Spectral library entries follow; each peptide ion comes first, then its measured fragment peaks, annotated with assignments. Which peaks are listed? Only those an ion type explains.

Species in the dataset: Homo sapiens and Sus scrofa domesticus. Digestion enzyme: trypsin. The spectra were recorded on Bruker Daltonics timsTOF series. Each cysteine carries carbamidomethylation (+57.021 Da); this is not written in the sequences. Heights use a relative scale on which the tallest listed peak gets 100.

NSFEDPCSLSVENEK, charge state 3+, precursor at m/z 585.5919
345.1236 7 internal-PCS
349.1524 9 b3
460.1850 6 b4-H2O
501.2336 6 y4-H2O
519.2382 16 y4
524.7411 11 y9-NH3++
581.7690 19 y10++
593.2225 28 b5
618.3071 12 y5
672.2643 7 b6-H2O
687.3351 6 y6-H2O
690.2709 9 b6
705.3433 100 y6
818.4218 10 y7
850.3039 9 b7
887.4553 8 y8-H2O
905.4438 7 y8
920.3204 5 b8-NH3
Posterior probability: 0.99

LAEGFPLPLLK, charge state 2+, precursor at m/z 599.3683
258.1078 3 internal-AEG
308.1964 3 internal-PLP
314.1674 6 b3
421.2805 8 internal-PLPL
470.3334 36 y4
498.7985 5 y9-NH3++
534.3651 5 internal-PLPLL
583.4184 10 y5
680.4728 100 y6
827.5465 20 y7
884.5576 32 y8
995.6008 3 y9-H2O
1013.6012 18 y9
1084.6565 5 y10
Posterior probability: 0.99